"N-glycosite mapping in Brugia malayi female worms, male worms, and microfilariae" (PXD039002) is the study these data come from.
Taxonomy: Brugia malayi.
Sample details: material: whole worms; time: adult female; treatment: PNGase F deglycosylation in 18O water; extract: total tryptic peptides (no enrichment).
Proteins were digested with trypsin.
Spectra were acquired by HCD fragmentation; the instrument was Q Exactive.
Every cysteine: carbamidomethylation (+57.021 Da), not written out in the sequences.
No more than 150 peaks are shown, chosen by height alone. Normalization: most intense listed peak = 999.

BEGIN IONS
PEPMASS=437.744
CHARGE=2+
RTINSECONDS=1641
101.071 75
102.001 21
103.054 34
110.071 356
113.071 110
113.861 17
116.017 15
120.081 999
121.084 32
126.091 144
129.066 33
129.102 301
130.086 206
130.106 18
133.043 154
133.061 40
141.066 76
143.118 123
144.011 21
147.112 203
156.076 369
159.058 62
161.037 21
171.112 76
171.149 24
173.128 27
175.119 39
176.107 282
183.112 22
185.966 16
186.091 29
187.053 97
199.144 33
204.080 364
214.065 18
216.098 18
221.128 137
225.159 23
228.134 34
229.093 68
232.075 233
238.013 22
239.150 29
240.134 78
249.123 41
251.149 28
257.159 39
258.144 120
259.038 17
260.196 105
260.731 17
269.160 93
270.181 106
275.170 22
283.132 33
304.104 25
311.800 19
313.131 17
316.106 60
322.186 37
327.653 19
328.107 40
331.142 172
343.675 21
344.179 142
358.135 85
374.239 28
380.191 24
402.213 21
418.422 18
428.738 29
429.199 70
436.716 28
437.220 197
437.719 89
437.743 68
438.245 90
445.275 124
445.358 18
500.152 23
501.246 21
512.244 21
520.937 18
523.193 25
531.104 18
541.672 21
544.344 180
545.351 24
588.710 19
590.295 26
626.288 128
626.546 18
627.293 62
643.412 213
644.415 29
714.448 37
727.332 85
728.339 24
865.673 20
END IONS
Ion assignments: 101.071 imm. Q, 129.102 y1-H2O, 130.086 y1-NH3, 130.106 y1-H2O 13C, 133.043 a1, 147.112 y1, 204.080 a2, 214.065 b2-H2O, 232.075 b2, 257.159 y2-H2O, 258.144 y2-NH3, 270.181 AVV internal, 275.170 y2, 313.131 b3-H2O, 331.142 b3, 374.239 y3, 428.738 precursor-H2O(2+), 437.743 precursor(2+), 445.275 y4, 501.246 b5, 544.344 y5, 545.351 y5 13C, 643.412 y6, 644.415 y6 13C, 714.448 y7
Proposed peptide: CAVVAVQK, 99%
Calculated mass: 873.4742 Da | Explained intensity: 34% | Bonds covered: 7 of 7 | Specificity: one end was not made by the enzyme | Residues the ladder does not order: none